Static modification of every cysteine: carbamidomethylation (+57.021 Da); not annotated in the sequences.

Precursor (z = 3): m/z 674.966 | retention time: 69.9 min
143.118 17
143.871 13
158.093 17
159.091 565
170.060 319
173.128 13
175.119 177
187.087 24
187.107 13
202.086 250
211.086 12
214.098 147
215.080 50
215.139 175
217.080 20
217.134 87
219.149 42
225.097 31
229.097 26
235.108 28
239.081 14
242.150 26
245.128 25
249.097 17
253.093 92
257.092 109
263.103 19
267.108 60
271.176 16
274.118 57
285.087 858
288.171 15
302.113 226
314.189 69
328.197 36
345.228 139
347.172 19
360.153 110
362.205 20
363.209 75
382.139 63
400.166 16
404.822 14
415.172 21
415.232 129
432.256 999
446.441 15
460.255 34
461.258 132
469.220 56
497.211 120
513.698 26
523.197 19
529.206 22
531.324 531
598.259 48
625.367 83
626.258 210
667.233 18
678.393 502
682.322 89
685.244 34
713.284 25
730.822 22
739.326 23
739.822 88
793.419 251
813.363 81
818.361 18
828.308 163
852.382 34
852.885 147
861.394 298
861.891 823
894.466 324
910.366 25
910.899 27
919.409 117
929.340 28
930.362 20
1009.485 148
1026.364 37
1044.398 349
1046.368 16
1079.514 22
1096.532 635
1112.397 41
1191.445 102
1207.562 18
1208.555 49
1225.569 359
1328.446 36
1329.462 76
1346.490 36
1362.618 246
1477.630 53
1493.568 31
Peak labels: 175.119: y1; 345.228: y3; 432.256: y4; 531.324: y5; 678.393: y6; 793.419: y7; 894.466: y8; 1009.485: y9; 1096.532: y10; 1225.569: y11; 1362.618: y12; 739.326: y13++; 861.394: y15++; 302.113: b2; 158.093: y1-NH3; 271.176: y2-NH3; 328.197: y3-NH3; 415.232: y4-NH3; 1207.562: y11-H2O; 1208.555: y11-NH3; 730.822: y13-NH3++; 852.382: y15-H2O++; 852.885: y15-NH3++; 274.118: a2; 187.107: int VS; 217.080: int ES; 217.134: int PF-CO; 225.097: int DH-CO; 235.108: int FD-CO; 245.128: int PF; 249.097: int HE-H2O; 253.093: int DH; 263.103: int FD; 267.108: int HE; 360.153: int DPF; 382.139: int DHE; 497.211: int PFDH; 529.206: int FDHE; 626.258: int PFDHE; 713.284: int PFDHES; 159.091: Imm-W
Likeliest peptide: WDPFDHESDTDFVSGLR (99%)
Mods: none; Molecular formula: C90H123N23O31; Theoretical neutral mass: 2021.8755 Da; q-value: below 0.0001; Protein match: homogentisate 1,2-dioxygenase (SMACR_00712, A0A8S8ZWT7); Species: Sordaria macrospora; Precursor neutral mass: 2021.876 Da

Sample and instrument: Derived from Sordaria macrospora. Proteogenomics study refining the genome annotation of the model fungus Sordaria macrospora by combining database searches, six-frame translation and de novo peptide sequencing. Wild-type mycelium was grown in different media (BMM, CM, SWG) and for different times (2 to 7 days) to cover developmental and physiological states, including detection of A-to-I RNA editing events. Conditions of this sample: strain: R19027 (wild type); genotype: wild type; genome: PRJNA391581; material: mycelium; time: 7 days; medium: BMM liquid medium; method: trypsin digestion, pH 8. Digested with trypsin.